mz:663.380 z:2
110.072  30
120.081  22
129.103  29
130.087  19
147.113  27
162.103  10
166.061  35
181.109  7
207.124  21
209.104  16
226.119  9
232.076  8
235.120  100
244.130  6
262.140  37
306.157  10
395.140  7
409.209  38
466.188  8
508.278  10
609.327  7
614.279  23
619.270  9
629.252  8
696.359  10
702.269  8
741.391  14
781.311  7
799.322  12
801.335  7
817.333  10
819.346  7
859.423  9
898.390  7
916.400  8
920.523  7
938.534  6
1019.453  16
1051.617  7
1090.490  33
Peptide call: unknown

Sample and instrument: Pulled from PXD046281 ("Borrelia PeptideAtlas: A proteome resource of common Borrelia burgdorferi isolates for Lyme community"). In terms of species, the sample is from Borreliella burgdorferi.